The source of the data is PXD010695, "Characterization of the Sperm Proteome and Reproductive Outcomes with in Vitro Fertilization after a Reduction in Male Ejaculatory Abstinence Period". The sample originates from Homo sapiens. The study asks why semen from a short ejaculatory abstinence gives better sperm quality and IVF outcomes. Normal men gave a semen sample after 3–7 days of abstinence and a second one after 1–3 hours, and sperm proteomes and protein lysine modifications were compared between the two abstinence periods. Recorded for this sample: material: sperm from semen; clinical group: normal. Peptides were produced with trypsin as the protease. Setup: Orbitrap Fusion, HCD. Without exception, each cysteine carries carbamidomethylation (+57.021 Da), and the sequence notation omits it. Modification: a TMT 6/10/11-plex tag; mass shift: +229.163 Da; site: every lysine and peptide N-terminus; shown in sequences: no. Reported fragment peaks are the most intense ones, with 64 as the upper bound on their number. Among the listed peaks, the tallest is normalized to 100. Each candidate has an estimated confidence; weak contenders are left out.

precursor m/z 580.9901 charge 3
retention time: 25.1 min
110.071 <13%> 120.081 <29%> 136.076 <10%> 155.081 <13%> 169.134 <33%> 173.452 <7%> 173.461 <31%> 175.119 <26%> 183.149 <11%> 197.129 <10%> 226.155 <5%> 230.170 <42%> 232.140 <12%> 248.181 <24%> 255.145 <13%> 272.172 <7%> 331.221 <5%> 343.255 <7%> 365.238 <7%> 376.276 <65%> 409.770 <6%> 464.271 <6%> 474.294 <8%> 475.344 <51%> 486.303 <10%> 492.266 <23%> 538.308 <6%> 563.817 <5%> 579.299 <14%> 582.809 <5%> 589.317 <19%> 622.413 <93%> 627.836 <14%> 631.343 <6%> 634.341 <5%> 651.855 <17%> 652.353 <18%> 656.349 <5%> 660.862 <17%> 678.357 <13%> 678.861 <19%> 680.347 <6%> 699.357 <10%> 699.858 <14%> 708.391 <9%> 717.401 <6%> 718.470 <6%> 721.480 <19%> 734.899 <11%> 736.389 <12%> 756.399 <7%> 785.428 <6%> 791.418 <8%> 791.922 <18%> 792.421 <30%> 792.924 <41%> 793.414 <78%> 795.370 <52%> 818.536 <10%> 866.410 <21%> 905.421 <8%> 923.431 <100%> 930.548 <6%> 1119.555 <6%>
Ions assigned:
imm(F) 120.081
imm(Y) 136.076
int(GP) 155.081
int(PV-CO) 169.134
int(PV) 197.129
whole tag 230.170
y1 376.276
y5(2+) 409.770
b2 464.271
y2 475.344
b3 579.299
y3 622.413
a4 652.353
b4 680.347
y4 721.480
b5 795.370
y5 818.536
b6 866.410
b7-H2O 905.421
b7 923.431
b9 1119.555
Match: AYDTDAGPVFVK, 99%
Modified residues: only the fixed ones | Formula: C75[13C]8H127N15[15N]2O23 | Theoretical neutral mass: 1739.9500 Da | Precursor mass error: -0.9 ppm | Share of listed intensity explained: 50% | Cleavages seen: 10 of 11 | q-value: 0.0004 | From protein: Fructosamine-3-kinase (FN3K, Q9H479) | Taxon: Homo sapiens | Observed mass: 1739.948 Da | Residues whose order the peaks leave open: A1-Y2